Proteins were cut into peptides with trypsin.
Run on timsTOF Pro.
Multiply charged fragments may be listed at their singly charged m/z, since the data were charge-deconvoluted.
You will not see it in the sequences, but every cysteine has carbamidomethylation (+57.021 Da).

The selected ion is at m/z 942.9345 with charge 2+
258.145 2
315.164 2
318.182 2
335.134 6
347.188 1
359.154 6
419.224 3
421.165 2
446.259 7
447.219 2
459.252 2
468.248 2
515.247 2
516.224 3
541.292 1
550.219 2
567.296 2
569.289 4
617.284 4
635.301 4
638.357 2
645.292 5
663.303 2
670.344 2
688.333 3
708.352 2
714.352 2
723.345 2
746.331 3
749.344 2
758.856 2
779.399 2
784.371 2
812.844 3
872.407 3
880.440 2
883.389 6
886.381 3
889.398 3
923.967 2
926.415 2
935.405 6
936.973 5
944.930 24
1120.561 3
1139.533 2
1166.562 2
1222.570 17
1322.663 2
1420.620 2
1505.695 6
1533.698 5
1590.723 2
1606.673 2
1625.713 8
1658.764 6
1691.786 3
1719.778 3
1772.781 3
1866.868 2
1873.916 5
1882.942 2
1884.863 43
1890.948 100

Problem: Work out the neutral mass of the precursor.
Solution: 1883.854 Da, calculated as (m/z − 1.00728) × 2.

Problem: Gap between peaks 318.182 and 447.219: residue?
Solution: The gap comes to 129.037. The residue that fits is glutamate (E), residue mass 129.043.

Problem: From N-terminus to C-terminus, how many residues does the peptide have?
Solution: Peptide length = 15 residues.

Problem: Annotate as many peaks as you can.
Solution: 318.18 [b_3]; 447.22 [b_4]; 617.28 [y_4]; 635.30 [a_6]; 645.29 [b_6-H2O]; 663.30 [b_6]; 746.33 [y_5]; 812.84 [y_13^2]; 883.39 [y_6]; 886.38 [y_14^2]; 889.40 [b_8]; 1139.53 [b_10]; 1222.57 [y_9]; 1420.62 [y_11-H2O]; 1505.70 [a_13]; 1533.70 [b_13]; 1606.67 [y_13-H2O]; 1691.79 [a_14]; 1719.78 [b_14]; 1884.86 [prec]

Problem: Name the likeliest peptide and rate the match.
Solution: IFGESEPEIHEQHWF
Confidence: 99%